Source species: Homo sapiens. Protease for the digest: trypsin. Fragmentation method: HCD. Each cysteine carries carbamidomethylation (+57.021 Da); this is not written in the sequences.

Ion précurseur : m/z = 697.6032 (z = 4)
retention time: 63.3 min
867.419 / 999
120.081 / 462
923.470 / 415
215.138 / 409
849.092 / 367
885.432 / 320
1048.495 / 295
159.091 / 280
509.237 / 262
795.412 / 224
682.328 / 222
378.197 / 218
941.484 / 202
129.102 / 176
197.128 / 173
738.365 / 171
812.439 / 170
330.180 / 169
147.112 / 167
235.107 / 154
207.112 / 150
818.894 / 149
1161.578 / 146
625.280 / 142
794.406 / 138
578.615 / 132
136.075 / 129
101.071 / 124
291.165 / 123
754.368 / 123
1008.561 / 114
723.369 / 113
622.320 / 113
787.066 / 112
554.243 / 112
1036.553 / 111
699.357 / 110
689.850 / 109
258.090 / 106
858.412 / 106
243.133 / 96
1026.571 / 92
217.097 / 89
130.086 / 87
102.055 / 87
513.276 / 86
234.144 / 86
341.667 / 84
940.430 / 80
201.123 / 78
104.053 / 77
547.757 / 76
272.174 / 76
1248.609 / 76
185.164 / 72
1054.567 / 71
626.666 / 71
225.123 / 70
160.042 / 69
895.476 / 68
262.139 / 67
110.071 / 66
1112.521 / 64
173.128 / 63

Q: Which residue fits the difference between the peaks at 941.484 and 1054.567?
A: The step is 113.083; leucine or isoleucine (L/I) has residue mass 113.084 and matches it.

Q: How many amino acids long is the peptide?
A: A total of 24 residues.

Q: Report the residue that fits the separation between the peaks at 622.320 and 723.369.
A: Difference 101.049, in line with threonine (T) (residue mass 101.048).

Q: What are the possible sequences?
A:
* ELWDRLQIPEEEREAVATIMSGSK (prob. 0.99)

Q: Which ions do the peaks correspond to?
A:
y(16)^2+	867.419
b(7)-H2O	923.470
a(2)	215.138
y(22)^3+	849.092
immonium W	159.091
y(5)	509.237
b(6)-H2O	795.412
b(5)-H2O	682.328
y(4)	378.197
b(7)	941.484
y(1)-H2O	129.102
y(1)	147.112
y(15)^2+	818.894
y(8)	794.406
y(16)^3+	578.615
immonium Q	101.071
y(3)	291.165
y(14)^2+	754.368
y(7)	723.369
y(6)	622.320
y(21)^3+	787.066
b(8)-H2O	1036.553
y(13)^2+	689.850
y(16)-H2O^2+	858.412
b(2)	243.133
a(8)	1026.571
y(1)-NH3	130.086
a(1)	102.055
int(DRLQ)	513.276
y(2)	234.144
b(5)-H2O^2+	341.667
immonium M	104.053
b(8)	1054.567
b(2)-H2O	225.123

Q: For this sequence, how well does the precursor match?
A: The calculated m/z is 697.6050, so the error is -2.6 ppm.